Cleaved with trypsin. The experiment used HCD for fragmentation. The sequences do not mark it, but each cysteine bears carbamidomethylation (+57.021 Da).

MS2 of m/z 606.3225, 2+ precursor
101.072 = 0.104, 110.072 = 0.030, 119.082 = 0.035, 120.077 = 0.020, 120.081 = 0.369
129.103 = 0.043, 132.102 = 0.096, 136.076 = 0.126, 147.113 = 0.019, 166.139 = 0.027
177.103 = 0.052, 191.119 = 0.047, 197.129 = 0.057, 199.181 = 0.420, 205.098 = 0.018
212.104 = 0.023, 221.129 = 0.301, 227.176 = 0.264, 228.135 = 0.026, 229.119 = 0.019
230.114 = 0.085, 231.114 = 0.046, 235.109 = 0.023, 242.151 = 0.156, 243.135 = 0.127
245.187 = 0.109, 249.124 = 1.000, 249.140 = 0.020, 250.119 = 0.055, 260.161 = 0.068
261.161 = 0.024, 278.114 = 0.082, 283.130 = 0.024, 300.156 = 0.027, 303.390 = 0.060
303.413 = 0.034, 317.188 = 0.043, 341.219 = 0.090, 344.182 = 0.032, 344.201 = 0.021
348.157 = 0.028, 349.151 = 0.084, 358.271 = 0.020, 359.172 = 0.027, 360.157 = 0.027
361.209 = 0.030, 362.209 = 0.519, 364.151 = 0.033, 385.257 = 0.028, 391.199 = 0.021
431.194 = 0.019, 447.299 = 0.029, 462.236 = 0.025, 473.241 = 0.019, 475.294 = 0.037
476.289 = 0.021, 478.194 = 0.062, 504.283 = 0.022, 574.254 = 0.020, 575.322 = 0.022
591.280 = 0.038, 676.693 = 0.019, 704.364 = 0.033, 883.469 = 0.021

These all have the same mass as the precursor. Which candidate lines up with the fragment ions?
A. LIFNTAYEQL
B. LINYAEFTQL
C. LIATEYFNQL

B
Ion types: b and y; matched: 3 for A, 8 for B and 3 for C.

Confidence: confident
Assignments:
ion	m/z
y1	132.102
y2	260.161
y3	361.209
b2	227.176
b3	341.219
b4	504.283
b5	575.322
b6	704.364
y2-H2O	242.151
y2-NH3	243.135
y3-NH3	344.182
a2	199.181
a4	476.289
AEF internal	348.157
NYA internal	349.151
YAE internal	364.151
INY internal	391.199
INYA internal	462.236
NYAE internal	478.194
immonium Q	101.072
immonium F	120.081
immonium Y	136.076